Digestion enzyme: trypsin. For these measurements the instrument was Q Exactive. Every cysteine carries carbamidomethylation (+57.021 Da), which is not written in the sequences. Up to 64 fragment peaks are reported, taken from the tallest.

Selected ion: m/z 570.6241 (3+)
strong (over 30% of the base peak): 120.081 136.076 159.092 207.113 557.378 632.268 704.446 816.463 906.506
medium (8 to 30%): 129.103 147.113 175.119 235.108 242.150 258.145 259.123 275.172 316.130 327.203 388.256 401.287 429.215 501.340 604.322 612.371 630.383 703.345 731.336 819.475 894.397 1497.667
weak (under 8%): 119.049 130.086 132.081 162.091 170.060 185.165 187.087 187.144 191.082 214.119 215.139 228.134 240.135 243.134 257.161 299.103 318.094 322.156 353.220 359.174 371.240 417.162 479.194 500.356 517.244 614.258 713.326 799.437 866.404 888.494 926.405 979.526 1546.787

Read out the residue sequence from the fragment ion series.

Neutral precursor mass: 1708.850 Da, from m/z 570.6241 at charge 3+.

Beginning at water plus a proton (19.018), read the y ions from the C-terminus:
y1 147.113: +128.095 = K
y2 275.172: +128.059 = Q
y3 388.256: +113.084 = L/I
y4 501.340: +113.084 = L/I
y5 630.383: +129.043 = E
y6 816.463: +186.080 = W
y7 979.526: +163.063 = Y
Remaining mass between the last y ion and MH+: 730.33 = unidentified residues

b series | from N-terminus | start H+ (1.007):
b 517.244: +516.237 = unidentified residues
b 632.268: +115.024 = D
b 731.336: +99.068 = V
b 894.397: +163.061 = Y

So far the sequence reads {516.237}DVYWELLQK, with masses in place of the unread parts. Read L as L or I.

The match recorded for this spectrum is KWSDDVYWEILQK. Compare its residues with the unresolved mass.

- KWSD: calculated 516.233, observed 516.237
Peptide mass: 1708.846 Da (calculated).

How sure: 99%
Annotation:
- 147.113: y1
- 275.172: y2
- 388.256: y3
- 501.340: y4
- 630.383: y5
- 816.463: y6
- 979.526: y7
- 517.244: b4
- 259.123: b4^2
- 632.268: b5
- 731.336: b6
- 894.397: b7
- 129.103: y1-18
- 130.086: y1-17
- 257.161: y2-18
- 258.145: y2-17
- 612.371: y5-18
- 799.437: y6-17
- 614.258: b5-18
- 713.326: b6-18
- 703.345: a6
- 866.404: a7
- 318.094: internal SDD
- 417.162: internal SDDV
- 429.215: internal WEI
- 479.194: internal YWE
- 136.076: Imm-Y
- 159.092: Imm-W
Apparently also in the isolation window: SFSDFGVLIR/2 at m/z 570.81, with y1 175.119, b2 235.108, y3 401.287, y4 500.356, y5 557.378, y6 704.446, y7 819.475, y8 906.506